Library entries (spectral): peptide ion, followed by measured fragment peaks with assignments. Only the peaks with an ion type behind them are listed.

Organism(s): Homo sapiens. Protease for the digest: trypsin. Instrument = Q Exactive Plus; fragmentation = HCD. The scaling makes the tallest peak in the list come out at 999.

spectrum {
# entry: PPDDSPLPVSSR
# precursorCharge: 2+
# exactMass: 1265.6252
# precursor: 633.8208
mass int assignment
112.0868 18 immonium R-NH3
158.0920 25 y1-NH3
167.1171 44 a2
175.1189 114 y1
183.1490 18 internal PL-CO
185.0922 71 internal SP
195.1127 57 b2
211.1445 16 internal PL
213.0869 146 internal PD
245.1242 21 y2-NH3
262.1517 29 y2
310.1400 85 b3
328.1121 171 internal PDD
332.1573 42 y3-NH3
349.1824 87 y3
378.2235 20 y7²⁺
415.1455 243 internal PDDS
425.1667 456 b4
448.2524 22 y4
484.2032 56 a5
494.1876 45 b5-H2O
512.1981 249 b5
528.2795 40 y5-NH3
545.3040 506 y5
576.2877 104 y11-H2O²⁺
585.2929 999 y11²⁺
624.8140 275 p-H2O²⁺
658.3875 68 y6
694.3373 57 a7
704.3283 16 b7-H2O
722.3356 161 b7
755.4409 905 y7
842.4720 696 y8
918.4583 60 b9
939.4899 52 y9-H2O
957.5001 318 y9
1005.4931 23 b10
1072.5278 417 y10
1151.5635 25 y11-H2O
1169.5801 722 y11
}
Assignment confidence: 0.99

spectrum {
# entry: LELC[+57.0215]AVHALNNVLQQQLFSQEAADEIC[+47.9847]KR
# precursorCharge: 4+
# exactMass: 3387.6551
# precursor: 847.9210
mass int assignment
110.0714 77 immonium H
120.0808 297 immonium F
175.1190 999 y1
215.1385 226 a2
242.1506 90 internal LQ
243.1337 239 b2
257.1255 89 internal QQ
303.2136 190 y2
454.2094 162 y3
567.2940 62 y4
618.3163 269 b11²⁺
667.8531 200 b12²⁺
668.3463 134 b6-H2O
696.3394 83 y5
811.3630 193 y6
852.4507 77 b15²⁺
882.4009 120 y7
916.4722 109 b16²⁺
953.4349 131 y8
971.4543 62 y16²⁺
1082.4950 106 y9
1235.6176 94 b11
1297.5752 106 y11
1334.6941 100 b12
1447.7665 85 b13
}
Assignment confidence: 0.90